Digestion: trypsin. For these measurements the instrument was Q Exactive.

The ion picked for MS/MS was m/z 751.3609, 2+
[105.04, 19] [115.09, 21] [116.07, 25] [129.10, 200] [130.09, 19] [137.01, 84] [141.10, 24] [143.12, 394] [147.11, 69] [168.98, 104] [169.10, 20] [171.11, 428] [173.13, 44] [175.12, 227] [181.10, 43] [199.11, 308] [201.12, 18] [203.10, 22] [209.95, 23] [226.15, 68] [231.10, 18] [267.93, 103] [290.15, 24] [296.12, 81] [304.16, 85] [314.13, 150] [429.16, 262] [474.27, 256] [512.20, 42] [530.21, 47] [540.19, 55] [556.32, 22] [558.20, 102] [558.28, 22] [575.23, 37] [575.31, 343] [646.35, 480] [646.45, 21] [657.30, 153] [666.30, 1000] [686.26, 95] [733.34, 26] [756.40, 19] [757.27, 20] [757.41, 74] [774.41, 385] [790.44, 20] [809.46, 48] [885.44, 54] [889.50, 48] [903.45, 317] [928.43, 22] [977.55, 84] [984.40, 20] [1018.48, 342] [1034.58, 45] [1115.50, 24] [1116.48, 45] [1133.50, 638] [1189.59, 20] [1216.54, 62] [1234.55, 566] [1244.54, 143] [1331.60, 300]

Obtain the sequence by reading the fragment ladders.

The precursor sits at m/z 751.3609 with charge 2+, so the neutral mass is 1500.707 Da.

From a start of water plus a proton (19.018), the y ions read from the C-terminal end:
y1 175.12: +156.10 = R
y2 304.16: +129.04 = E
y4 474.27: +170.11 = possibly A + V, or G + L/I (order not shown)
y5 575.31: +101.04 = T
y6 646.35: +71.04 = A
y7 774.41: +128.06 = Q
y8 903.45: +129.04 = E
y9 1018.48: +115.03 = D
y10 1133.50: +115.02 = D
y11 1234.55: +101.05 = T
y12 1331.60: +97.05 = P
How far from the last y ion to MH+? 170.11 = possibly A + V, or G + L/I (order not shown)

Sequence with mass gaps: <gap 170.11>PTDDEQAT<gap 170.11>ER.

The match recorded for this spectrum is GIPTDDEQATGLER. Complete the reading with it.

GI weighs 170.106, for the gap of 170.11.
GL weighs 170.106, for the gap of 170.11.
Its calculated mass is 1500.706 Da, and the precursor gives 1500.707.

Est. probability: 99%
Assignments:
- y1, 175.12
- y2, 304.16
- y4, 474.27
- y5, 575.31
- y6, 646.35
- y7, 774.41
- y8, 903.45
- y9, 1018.48
- y10, 1133.50
- y11, 1234.55
- y12, 1331.60
- y12++, 666.30
- b2, 171.11
- y7-H2O, 756.40
- y8-H2O, 885.44
- y10-H2O, 1115.50
- y10-NH3, 1116.48
- y11-H2O, 1216.54
- y12-H2O++, 657.30
- a2, 143.12
- PT-H2O internal, 181.10
- PT internal, 199.11
- PTD-H2O internal, 296.12
- PTD internal, 314.13
- PTDD internal, 429.16
- PTDDE internal, 558.20
- PTDDEQ internal, 686.26